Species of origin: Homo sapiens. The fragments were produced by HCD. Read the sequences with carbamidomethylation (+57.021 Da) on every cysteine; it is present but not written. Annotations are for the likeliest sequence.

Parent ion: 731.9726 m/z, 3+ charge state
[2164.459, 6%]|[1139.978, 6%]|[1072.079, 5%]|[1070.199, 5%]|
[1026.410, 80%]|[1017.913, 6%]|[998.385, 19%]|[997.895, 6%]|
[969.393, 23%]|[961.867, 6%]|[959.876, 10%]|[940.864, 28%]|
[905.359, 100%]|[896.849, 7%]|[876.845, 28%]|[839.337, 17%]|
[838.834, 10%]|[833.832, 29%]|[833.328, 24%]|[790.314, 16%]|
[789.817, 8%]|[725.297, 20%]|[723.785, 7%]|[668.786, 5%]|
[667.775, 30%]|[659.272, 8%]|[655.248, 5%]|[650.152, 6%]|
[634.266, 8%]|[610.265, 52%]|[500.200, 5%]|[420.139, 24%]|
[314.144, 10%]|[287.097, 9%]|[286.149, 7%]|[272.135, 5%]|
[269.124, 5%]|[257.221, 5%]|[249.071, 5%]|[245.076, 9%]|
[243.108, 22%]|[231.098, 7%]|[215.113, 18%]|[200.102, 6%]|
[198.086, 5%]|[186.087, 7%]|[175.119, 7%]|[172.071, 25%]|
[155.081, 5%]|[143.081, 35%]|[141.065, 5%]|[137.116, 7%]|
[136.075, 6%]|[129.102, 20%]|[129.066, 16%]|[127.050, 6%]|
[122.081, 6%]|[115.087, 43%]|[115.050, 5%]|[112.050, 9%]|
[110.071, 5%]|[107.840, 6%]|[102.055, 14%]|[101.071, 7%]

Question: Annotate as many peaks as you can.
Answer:
249.071,y2 +DD
610.265,y10++
667.775,y11++ +D
725.297,y12++ +D
789.817,y13++ +E
833.328,y14++ +S
876.845,y15++ +S
905.359,y16++ +G
940.864,y17++ +A
969.393,y18++ +G
997.895,y19++ +G
1026.410,y20++ +G
143.081,b2 +AA
200.102,b3 +G
314.144,b5 +GG
659.272,y11-NH3++
896.849,y16-NH3++
1017.913,y20-NH3++
115.087,a2
286.149,a5
115.050,int GG
129.066,int AG
172.071,int GGG
186.087,int AGG
243.108,int AGGG
245.076,int ED
272.135,int RD
101.071,immonium Q
102.055,immonium E
833.832,y14++ 13C

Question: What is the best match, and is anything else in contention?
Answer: AAGGGAGSSEDDAQSRRDEQDD [secure, 99%]

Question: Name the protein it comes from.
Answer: Golgi phosphoprotein 3 (GOLPH3, Q9H4A6), residues 28 to 49.

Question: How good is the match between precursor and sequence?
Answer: Error +7.2 ppm vs. calculated m/z 731.9674.

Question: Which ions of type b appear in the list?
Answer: b2, b3 and b5.